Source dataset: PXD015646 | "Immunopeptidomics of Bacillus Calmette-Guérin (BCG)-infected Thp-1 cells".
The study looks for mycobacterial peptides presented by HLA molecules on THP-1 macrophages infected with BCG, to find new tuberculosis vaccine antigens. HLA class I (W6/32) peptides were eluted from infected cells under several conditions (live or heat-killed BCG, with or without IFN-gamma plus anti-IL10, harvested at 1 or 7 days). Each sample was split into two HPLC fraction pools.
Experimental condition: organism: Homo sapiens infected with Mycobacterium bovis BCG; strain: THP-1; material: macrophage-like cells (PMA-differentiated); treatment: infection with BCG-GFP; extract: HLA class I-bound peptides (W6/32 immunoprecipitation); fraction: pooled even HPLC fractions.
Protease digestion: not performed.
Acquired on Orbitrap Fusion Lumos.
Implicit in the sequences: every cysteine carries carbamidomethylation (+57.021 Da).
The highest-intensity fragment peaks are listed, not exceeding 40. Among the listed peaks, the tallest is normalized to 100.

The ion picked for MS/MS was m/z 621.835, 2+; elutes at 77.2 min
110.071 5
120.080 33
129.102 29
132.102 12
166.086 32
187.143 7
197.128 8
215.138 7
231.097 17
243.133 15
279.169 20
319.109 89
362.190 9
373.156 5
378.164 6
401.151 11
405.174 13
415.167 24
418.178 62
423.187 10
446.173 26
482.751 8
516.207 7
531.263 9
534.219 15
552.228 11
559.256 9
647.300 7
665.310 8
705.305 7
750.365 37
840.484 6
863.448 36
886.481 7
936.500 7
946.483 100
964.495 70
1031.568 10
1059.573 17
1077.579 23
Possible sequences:
1. KLYESELTLF | high, 90%
Chemical formula: C59H91N11O18
Monoisotopic mass: 1241.6544 Da
Explained intensity: 50%
Bonds covered: 4 of 9
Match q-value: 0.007
Fragment ions: 166.09: y1, 279.17: y2, 750.37: b6, 863.45: b7, 964.50: b8, 482.75: b8++, 1077.58: b9, 946.48: b8-H2O, 1059.57: b9-H2O, 936.50: a8, 187.14: internal-LT-CO, 197.13: internal-LT-H2O, 215.14: internal-LT, 243.13: internal-EL, 120.08: imm. F